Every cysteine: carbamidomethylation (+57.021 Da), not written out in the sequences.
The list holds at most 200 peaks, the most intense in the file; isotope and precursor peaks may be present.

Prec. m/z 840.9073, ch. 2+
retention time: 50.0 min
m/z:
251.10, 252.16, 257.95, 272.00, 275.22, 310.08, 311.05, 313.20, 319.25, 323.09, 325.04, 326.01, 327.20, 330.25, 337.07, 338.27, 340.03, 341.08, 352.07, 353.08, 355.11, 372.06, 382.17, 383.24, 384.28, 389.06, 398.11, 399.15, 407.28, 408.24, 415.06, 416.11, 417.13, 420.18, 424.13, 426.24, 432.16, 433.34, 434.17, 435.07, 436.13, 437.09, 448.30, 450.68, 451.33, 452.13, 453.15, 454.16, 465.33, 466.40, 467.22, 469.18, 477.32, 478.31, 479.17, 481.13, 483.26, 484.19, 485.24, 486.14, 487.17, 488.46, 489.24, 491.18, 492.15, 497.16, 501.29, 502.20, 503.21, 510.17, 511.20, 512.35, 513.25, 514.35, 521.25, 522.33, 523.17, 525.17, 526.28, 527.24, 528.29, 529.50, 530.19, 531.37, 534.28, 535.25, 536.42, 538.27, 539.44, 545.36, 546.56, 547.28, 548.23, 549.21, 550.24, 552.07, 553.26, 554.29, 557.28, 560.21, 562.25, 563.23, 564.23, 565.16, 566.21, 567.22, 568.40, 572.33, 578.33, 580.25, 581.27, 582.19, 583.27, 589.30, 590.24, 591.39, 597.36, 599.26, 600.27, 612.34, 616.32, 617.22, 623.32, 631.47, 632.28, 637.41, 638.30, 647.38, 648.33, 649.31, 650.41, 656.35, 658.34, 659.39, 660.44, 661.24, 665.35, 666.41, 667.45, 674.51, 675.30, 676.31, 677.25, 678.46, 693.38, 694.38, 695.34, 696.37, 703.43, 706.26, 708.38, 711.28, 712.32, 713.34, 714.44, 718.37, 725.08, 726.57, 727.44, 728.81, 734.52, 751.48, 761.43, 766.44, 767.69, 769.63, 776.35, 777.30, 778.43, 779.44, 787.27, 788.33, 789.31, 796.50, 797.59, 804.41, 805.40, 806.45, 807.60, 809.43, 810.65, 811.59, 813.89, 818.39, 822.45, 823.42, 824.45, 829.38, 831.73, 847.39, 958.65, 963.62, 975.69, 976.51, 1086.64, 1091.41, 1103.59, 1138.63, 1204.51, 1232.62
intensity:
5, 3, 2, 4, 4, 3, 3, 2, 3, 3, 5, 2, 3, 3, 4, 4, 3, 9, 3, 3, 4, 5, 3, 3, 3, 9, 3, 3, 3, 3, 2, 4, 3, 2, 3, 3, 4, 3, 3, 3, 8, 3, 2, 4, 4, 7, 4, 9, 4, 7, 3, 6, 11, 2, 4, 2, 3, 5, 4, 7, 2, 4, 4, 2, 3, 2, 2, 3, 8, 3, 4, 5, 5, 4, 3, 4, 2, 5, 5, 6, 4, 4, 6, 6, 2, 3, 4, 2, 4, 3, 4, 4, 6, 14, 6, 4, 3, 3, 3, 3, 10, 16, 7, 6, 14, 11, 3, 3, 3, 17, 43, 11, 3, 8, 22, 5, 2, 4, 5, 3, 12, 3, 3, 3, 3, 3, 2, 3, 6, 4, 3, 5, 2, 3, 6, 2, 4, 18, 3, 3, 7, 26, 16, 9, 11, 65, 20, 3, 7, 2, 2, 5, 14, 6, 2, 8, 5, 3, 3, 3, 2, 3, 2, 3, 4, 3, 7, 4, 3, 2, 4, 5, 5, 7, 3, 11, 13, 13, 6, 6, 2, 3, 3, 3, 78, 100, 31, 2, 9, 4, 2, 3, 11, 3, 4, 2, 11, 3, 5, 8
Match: VDSFEQQEQLGTTAK
Confidence: very likely
Modified residues: none
Error: -0.1 ppm
Share of listed intensity explained: 7%
Backbone bonds with an ion: 7 of 14
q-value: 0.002
Observed mass: 1679.800 Da
Fragment ions:
319.25 y(3)
420.18 y(4)
477.32 y(5)
478.31 y(5) M+1
578.33 b(5)
590.24 y(6)
591.39 y(6) M+1
831.73 p-H2O²⁺
975.69 y(9)
976.51 y(9) M+1
1103.59 y(10)
1232.62 y(11)

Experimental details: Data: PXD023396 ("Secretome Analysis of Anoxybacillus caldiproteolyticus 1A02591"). This sample is of Thermaerobacillus caldiproteolyticus origin. Sample details: strain: 1A02591; material: culture supernatant (secretome); medium: casein medium (0.3% casein, 0.2% yeast extract, artificial seawater, pH 7.5); time: 12 h growth at 55°C; extract: TCA/acetone precipitated proteins, trypsin digest; genome: JAEILW000000000. Proteins were digested with trypsin. Spectra were recorded on LTQ Orbitrap Elite using CID fragmentation. Fragment tolerance: 0.5 m/z.